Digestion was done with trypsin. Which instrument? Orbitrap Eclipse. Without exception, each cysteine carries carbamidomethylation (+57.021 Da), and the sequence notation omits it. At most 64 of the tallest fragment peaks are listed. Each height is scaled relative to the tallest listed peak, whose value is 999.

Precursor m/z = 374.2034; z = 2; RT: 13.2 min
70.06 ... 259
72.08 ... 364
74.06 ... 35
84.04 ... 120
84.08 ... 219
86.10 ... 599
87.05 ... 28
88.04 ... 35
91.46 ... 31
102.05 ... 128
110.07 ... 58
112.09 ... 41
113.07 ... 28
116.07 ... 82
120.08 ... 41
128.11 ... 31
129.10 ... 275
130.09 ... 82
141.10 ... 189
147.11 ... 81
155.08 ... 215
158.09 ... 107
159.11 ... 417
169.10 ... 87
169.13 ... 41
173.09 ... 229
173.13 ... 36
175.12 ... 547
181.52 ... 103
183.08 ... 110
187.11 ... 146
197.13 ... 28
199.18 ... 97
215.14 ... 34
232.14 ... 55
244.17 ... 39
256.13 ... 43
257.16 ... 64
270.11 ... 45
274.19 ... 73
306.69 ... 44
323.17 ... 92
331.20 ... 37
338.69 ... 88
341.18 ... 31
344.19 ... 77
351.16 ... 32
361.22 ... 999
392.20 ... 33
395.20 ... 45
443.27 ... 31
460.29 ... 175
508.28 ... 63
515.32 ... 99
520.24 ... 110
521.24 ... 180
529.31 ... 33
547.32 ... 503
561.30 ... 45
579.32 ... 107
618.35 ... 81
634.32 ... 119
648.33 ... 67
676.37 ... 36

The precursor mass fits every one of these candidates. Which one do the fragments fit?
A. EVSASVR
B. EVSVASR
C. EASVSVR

Option C: EASVSVR.

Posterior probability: 99%
Peak identities: {"361.22": "y3", "175.12": "y1", "547.32": "y5", "159.11": "int. SV-28", "72.08": "imm. V", "173.09": "a2", "460.29": "y4", "187.11": "int. SV", "102.05": "a1", "84.04": "imm. E-18", "183.08": "b2-18", "158.09": "y1-17", "169.10": "int. SV-18", "618.35": "y6", "344.19": "y3-17", "274.19": "y2", "257.16": "y2-17", "270.11": "b3-18", "112.09": "imm. R-17", "529.31": "y5-18"}